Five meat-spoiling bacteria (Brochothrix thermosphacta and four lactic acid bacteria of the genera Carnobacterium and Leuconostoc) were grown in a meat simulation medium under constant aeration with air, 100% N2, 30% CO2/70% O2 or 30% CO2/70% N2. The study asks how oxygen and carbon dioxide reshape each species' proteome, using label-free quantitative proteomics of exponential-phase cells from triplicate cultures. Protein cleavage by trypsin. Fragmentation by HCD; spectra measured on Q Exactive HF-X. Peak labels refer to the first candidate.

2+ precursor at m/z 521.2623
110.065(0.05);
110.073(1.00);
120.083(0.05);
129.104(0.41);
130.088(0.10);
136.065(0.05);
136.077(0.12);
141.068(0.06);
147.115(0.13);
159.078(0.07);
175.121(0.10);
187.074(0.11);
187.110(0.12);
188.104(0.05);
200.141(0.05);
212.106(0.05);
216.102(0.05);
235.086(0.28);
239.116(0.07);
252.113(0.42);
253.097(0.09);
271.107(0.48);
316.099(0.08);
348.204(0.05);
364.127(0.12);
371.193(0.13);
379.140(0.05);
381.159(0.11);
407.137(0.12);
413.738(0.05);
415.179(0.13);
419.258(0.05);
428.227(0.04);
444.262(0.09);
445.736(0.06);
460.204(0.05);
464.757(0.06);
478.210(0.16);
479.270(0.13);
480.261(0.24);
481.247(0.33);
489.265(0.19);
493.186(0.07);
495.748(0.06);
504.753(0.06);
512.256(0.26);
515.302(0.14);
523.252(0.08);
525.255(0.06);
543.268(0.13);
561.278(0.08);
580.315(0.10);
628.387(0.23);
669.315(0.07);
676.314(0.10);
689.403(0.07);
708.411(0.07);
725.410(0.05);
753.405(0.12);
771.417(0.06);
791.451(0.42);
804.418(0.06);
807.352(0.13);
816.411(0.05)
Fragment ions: H immonium = 110.073, y2 = 271.107, y4 = 481.247, prec-H2O(2+) = 512.256, prec-CH4SO(2+) = 489.265, b5-H2O = 543.268, b7-H2O = 753.405, b2 = 187.074, y5 = 580.315, y2-H2O = 253.097, b5 = 561.278, b3-H2O = 316.099, y6 = 708.411, a2 = 159.078, b7 = 771.417, b8-H2O(2+) = 445.736, int. PIH = 348.204, y7(2+) = 428.227
First choice: EGM[Oxidation]KVPIHD, 99%
Formula: C44H72N12O15S | Calculated monoisotopic mass: 1040.4961 Da | Precursor error: +13.4 ppm | Explained intensity: 38% | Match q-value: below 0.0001 | Stretches of unproven order: E1-G2, P6-I7, H8-D9
Likely co-fragmented peptide: NHYLAPATR, charge 2, m/z 521.78; its peaks: y1 = 175.121, b2 = 252.113, b3 = 415.179, y4 = 444.262, y5 = 515.302, y6 = 628.387, y7 = 791.451